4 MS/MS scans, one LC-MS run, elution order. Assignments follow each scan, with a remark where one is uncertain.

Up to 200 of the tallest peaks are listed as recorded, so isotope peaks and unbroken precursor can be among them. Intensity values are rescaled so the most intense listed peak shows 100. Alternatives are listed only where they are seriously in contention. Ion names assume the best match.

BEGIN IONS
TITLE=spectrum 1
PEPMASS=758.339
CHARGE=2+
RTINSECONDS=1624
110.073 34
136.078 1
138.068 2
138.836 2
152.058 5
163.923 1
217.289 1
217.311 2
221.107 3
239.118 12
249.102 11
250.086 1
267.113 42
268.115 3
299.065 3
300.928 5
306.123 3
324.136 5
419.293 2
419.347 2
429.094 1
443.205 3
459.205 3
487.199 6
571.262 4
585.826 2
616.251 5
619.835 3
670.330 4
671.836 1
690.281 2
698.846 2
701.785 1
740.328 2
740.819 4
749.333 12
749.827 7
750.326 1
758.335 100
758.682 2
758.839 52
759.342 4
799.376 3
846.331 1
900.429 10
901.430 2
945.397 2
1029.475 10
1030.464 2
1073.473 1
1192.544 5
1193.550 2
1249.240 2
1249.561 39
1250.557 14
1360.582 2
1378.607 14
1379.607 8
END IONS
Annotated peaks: y4 = 443.21, y5 = 571.26, y6 = 670.33, y7 = 799.38, y8 = 900.43, y9 = 1029.48, y10 = 1192.54, y11 = 1249.56, y12 = 1378.61, b2 = 267.11, b3 = 324.14, b4 = 487.20, b5 = 616.25, b7 = 846.33, b8 = 945.40, b9 = 1073.47, y12-H2O = 1360.58, b2-H2O = 249.10, b3-H2O = 306.12, a2 = 239.12, a4 = 459.21, parent-H2O^2 = 749.33, parent^2 = 758.34, immonium H = 110.07, immonium Y = 136.08, b2 13C = 268.12, parent^2 13C = 758.84, parent^2 13C2 = 759.34, y8 13C = 901.43, y10 13C = 1193.55, y11 13C = 1250.56, y12 13C = 1379.61
Proposed peptides:
  HEGYETEVQN[Ammonia-loss]NGR [0.35]
  HEGYETEVQNN[Ammonia-loss]GR [0.35]
  something else [0.30]
The peaks do not settle the modification site.
Precursor neutral mass: 1514.663 Da

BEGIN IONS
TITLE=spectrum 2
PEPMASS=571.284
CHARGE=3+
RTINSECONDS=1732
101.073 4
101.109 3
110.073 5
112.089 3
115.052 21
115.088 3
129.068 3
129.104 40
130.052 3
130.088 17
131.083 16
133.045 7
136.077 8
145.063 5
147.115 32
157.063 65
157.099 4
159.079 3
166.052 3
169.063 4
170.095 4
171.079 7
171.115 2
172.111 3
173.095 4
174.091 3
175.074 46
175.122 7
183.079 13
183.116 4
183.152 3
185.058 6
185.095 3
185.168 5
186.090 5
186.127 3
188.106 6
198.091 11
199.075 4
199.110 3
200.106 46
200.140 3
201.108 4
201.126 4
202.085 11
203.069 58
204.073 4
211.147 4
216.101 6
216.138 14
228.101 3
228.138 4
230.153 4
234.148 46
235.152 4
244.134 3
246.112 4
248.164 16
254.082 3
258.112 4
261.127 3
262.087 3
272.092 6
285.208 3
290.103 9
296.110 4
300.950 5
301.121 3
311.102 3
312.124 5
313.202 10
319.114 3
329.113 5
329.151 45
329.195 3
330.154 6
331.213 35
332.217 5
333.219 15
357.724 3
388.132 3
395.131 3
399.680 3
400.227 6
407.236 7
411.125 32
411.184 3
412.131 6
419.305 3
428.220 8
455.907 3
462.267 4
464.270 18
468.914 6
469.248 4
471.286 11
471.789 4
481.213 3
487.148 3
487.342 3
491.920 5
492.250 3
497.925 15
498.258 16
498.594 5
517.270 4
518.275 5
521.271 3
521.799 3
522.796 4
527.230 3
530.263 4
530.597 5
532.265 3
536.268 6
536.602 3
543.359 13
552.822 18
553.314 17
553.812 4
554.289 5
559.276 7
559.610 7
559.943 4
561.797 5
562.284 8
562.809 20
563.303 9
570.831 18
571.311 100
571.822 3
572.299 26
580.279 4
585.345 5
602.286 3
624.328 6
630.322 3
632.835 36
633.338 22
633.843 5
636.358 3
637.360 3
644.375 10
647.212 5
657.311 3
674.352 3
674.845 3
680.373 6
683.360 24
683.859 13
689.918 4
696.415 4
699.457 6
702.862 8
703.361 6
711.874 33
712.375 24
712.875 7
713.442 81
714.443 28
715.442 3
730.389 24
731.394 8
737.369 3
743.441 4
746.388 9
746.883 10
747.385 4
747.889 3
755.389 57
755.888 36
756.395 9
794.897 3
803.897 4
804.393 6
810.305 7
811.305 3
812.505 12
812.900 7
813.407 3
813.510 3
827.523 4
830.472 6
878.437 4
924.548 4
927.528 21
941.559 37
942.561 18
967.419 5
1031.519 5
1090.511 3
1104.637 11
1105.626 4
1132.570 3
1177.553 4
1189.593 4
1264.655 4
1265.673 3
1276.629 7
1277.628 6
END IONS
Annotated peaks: y1 = 147.12, y2 = 234.15, y3 = 333.22, y5 = 543.36, y6 = 699.46, y7 = 827.52, y8 = 941.56, y8^2 = 471.29, y9 = 1104.64, y9^2 = 552.82, y10 = 1264.66, y10^2 = 632.84, y11^2 = 683.36, y12^2 = 711.87, y13^2 = 755.39, y14^2 = 812.90, b2 = 203.07, b3 = 290.10, y1-H2O = 129.10, y1-NH3 = 130.09, y2-H2O = 216.14, y8-NH3 = 924.55, y10-NH3^2 = 624.33, y11-H2O^2 = 674.35, y12-H2O^2 = 702.86, y13-H2O^2 = 746.39, y13-NH3^2 = 746.88, y14-H2O^2 = 803.90, y14-NH3^2 = 804.39, b2-H2O = 185.06, b3-H2O = 272.09, b4-H2O = 329.11, a2 = 175.07, internal SGT-H2O = 228.10, internal SGT = 246.11, internal GTC[Carbamidomethyl] = 319.11, internal YNQR = 562.28, immonium Q = 101.07, immonium K = 101.11, immonium R-NH3 = 112.09, immonium C(cam) = 133.05, immonium Y = 136.08, b2 13C = 204.07, y2 13C = 235.15, y8^2 13C = 471.79, y10^2 13C = 633.34, y10^2 13C2 = 633.84, y11^2 13C = 683.86, y12-H2O^2 13C = 703.36, y12^2 13C = 712.38, y12^2 13C2 = 712.88, y13-NH3^2 13C = 747.39, y13-NH3^2 13C2 = 747.89, y13^2 13C = 755.89, y13^2 13C2 = 756.40, y14^2 13C = 813.41, y8 13C = 942.56
Proposed peptides:
  SN[Deamidated]SGTC[Carbamidomethyl]YNQRPIVSK [0.98]
Matched intensity: 40% | Backbone bonds with an ion: 13 of 14 | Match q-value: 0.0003 | Species: Carnobacterium divergens | Precursor neutral mass: 1710.830 Da

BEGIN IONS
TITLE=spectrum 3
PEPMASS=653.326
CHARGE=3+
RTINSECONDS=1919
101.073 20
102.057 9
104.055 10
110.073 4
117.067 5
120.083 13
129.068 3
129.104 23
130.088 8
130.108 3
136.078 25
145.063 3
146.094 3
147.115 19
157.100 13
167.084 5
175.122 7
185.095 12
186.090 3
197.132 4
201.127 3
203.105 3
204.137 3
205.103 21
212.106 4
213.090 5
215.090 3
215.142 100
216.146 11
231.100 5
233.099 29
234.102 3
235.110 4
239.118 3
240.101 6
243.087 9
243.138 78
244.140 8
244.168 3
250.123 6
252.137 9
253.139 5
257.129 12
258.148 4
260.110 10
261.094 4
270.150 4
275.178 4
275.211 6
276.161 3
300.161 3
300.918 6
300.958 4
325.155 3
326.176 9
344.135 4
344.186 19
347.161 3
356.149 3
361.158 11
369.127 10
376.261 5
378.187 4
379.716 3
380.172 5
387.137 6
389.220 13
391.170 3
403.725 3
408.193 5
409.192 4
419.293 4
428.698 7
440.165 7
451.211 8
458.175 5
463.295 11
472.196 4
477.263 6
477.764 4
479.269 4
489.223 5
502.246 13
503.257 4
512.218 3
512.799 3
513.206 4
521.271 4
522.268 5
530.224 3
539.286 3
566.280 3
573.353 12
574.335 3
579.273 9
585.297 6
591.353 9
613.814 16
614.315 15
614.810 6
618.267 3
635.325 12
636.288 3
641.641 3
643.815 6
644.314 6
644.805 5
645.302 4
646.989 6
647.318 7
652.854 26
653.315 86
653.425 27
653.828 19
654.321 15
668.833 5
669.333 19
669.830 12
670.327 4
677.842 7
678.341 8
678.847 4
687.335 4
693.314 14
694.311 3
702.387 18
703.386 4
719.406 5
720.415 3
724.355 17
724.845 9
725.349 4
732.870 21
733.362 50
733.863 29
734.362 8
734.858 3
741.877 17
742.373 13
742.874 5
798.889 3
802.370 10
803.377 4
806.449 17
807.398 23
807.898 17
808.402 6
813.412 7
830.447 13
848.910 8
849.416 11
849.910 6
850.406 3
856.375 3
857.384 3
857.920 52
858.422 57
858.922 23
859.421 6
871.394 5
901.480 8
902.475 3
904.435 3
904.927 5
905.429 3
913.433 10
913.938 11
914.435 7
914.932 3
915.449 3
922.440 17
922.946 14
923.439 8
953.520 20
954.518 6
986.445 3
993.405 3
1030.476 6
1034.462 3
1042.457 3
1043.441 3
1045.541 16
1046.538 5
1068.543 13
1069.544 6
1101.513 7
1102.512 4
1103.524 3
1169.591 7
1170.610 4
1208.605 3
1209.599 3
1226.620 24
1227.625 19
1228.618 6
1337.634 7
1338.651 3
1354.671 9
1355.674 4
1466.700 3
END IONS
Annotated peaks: y1 = 147.12, y2 = 275.21, y3 = 376.26, y4 = 463.30, y5 = 591.35, y6 = 719.41, y7 = 806.45, y7^2 = 403.73, y8 = 953.52, y8^2 = 477.26, y9 = 1068.54, y10 = 1169.59, y10^2 = 585.30, y11 = 1226.62, y11^2 = 613.81, y12 = 1354.67, y12^2 = 677.84, y13^2 = 741.88, y14^2 = 807.40, y15^2 = 857.92, y16^2 = 922.44, b2 = 243.14, b3 = 344.19, y1-H2O = 129.10, y1-NH3 = 130.09, y5-NH3 = 574.34, y6-NH3 = 702.39, y11-H2O = 1208.61, y12-H2O^2 = 668.83, y12-NH3^2 = 669.33, y13-H2O^2 = 732.87, y13-NH3^2 = 733.36, y14-NH3^2 = 798.89, y15-H2O^2 = 848.91, y15-NH3^2 = 849.42, y16-H2O^2 = 913.43, b3-H2O = 326.18, b9-H2O = 986.45, a2 = 215.14, parent-H2O^3 = 646.99, internal QG = 186.09, internal ET-CO = 203.11, internal TM-CO = 205.10, internal ET-H2O = 213.09, internal TM-H2O = 215.09, internal ET = 231.10, internal TM = 233.10, internal FS = 235.11, internal QQ = 257.13, internal MQ = 260.11, internal TMQ = 361.16, internal TMQQ = 489.22, immonium Q = 101.07, immonium E = 102.06, immonium M = 104.06, immonium F = 120.08, y1-H2O 13C = 130.11, a2 13C = 216.15, internal TM 13C = 234.10, b2 13C = 244.14, y8^2 13C = 477.76, y11^2 13C = 614.32, parent-H2O^3 13C = 647.32, y12-NH3^2 13C = 669.83, y12-NH3^2 13C2 = 670.33, y12^2 13C = 678.34, y12^2 13C2 = 678.85, y6-NH3 13C = 703.39, y6 13C = 720.42, y13-NH3^2 13C = 733.86, y13-NH3^2 13C2 = 734.36, y13-NH3^2 13C3 = 734.86, y13^2 13C = 742.37, y13^2 13C2 = 742.87, y14^2 13C = 807.90, y14^2 13C2 = 808.40, y15-NH3^2 13C = 849.91, y15-NH3^2 13C2 = 850.41, y15^2 13C = 858.42, y15^2 13C2 = 858.92, y15^2 13C3 = 859.42, y16-H2O^2 13C = 913.94, y16-H2O^2 13C2 = 914.44, y16-H2O^2 13C3 = 914.93, y16^2 13C = 922.95, y8 13C = 954.52, y9 13C = 1069.54, y11-H2O 13C = 1209.60, y11 13C = 1227.63, y11 13C2 = 1228.62, y12 13C = 1355.67
Proposed peptides:
  IETMQQGTDFSQQSTKK selected as M+1 [0.99]
Matched intensity: 61% | Backbone bonds with an ion: 16 of 16 | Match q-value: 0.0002 | Precursor neutral mass: 1956.956 Da (M+1 peak)

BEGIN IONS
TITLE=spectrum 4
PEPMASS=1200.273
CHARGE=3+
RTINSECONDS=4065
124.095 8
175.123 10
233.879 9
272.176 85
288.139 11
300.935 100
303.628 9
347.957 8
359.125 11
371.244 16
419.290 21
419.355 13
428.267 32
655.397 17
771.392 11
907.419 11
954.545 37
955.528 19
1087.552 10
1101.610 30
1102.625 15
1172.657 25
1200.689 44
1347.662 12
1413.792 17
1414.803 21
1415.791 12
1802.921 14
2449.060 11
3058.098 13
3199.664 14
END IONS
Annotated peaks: y1 = 175.12, y2 = 272.18, y3 = 371.24, y4 = 428.27, y6 = 655.40, y9 = 954.55, y10 = 1101.61, y11 = 1172.66, b3 = 288.14, internal QDD = 359.13
Proposed peptides:
  MVGM[Oxidation]VFQNPDNQFVGSTVQDDVAFGLENIGVPR selected as M+2 [0.60]
  MVGMVFQNP[Oxidation]DNQFVGSTVQDDVAFGLENIGVPR selected as M+2 [0.10]
  M[Oxidation]VGMVFQNPDNQFVGSTVQDDVAFGLENIGVPR selected as M+2 [0.10]
  something else [0.20]
The peaks do not settle the modification site.
Precursor neutral mass: 3597.797 Da (M+2 peak)

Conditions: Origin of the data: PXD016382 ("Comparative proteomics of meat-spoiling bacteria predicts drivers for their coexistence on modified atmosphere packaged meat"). Sample details: material: bacterial cells; medium: meat simulation medium; time: exponential growth phase. Digestion enzyme: trypsin. How were the spectra acquired? On Q Exactive HF-X, using HCD.